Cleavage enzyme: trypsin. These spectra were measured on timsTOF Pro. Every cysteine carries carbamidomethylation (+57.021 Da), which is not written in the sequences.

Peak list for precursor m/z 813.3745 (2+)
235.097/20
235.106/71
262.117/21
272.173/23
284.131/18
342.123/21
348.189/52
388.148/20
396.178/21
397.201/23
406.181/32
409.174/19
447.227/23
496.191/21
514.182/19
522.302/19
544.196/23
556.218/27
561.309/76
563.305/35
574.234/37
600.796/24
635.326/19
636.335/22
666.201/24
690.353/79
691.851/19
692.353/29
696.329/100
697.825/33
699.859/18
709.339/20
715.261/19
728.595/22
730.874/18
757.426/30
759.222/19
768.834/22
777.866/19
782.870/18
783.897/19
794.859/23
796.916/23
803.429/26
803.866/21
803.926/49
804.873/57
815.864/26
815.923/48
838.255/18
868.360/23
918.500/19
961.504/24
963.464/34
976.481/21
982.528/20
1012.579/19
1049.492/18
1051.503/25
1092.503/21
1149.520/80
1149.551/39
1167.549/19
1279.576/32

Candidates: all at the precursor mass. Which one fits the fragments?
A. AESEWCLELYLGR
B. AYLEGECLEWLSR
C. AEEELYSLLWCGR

B

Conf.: 0.99
Peaks accounted for: 696.329 (y11 2+), 1149.520 (y9), 690.353 (y5), 561.309 (y4), 235.106 (b2), 804.873 (precursor-NH3 2+), 348.189 (b3), 963.464 (y7), 803.429 (y6), 1092.503 (y8), 777.866 (y12 2+)